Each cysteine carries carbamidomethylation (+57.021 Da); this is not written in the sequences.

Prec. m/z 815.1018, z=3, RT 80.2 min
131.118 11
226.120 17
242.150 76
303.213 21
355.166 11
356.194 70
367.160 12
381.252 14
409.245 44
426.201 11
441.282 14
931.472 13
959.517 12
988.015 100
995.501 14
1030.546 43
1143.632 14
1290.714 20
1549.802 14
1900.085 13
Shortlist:
- LQNIPQEASTAFLALLEDADKR (confidence 0.90)
Molecular formula: C107H175N29O36
Intensity explained: 73%
Bonds covered: 9 of 21
Protein: Hypothetical phosphoglucomutase (BruAb2_0833, Q577F8)
Residues: 383-404
Taxon: Brucella abortus
Measured neutral mass: 2442.284 Da
Fragment matches: 988.02 -> y18 2+; 242.15 -> b2; 356.19 -> b3; 1030.55 -> y9; 303.21 -> y2; 1290.71 -> y11; 226.12 -> int PQ; 1549.80 -> y14; 1143.63 -> y10; 959.52 -> y8; 426.20 -> int PQEA

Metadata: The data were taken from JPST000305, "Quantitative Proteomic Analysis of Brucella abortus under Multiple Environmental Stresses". Sample origin: Brucella abortus. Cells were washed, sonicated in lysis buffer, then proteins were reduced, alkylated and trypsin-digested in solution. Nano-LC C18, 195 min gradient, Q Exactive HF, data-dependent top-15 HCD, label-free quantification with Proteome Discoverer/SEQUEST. Recorded for this sample: strain: 104-M; material: cells. Cleavage enzyme: trypsin.